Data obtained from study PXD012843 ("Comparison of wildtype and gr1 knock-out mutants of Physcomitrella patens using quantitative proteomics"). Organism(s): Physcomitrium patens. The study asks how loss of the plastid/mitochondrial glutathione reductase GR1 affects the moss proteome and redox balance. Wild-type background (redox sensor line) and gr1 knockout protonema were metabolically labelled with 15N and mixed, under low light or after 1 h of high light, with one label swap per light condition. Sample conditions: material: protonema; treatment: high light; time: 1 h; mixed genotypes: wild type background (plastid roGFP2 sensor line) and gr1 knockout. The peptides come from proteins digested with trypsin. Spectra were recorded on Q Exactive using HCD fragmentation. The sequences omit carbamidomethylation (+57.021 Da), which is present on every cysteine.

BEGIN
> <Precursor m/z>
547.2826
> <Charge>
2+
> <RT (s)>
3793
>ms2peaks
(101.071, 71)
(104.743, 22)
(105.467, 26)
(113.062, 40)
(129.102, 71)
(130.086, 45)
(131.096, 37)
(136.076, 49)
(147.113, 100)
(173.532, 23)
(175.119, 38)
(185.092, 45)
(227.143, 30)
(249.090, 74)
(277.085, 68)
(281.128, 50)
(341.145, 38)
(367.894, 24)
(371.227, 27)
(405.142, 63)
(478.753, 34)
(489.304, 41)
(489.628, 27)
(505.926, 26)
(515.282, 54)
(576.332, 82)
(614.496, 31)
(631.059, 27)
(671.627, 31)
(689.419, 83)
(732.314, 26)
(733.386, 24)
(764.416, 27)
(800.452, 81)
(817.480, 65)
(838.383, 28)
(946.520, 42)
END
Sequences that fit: {"M[+15.9949]EQLSTQLK": "99%"}
Molecular formula: C45H80N12O17S
Calculated mass: 1092.5485 Da
Precursor error: +2.0 ppm
Share of listed intensity explained: 60%
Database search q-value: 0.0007
Neutral mass: 1092.551 Da
Residues the ladder does not order: T6-L8
Fragment matches: y1 = 147.11, y4 = 489.30, y5 = 576.33, y6 = 689.42, y7 = 817.48, y8 = 946.52, b2 = 277.09, b3 = 405.14, y1-H2O = 129.10, y1-NH3 = 130.09, y3-NH3 = 371.23, y7-NH3 = 800.45, b3-CH4SO = 341.15, a2 = 249.09, parent-CH4SO++ = 515.28, Q immonium = 101.07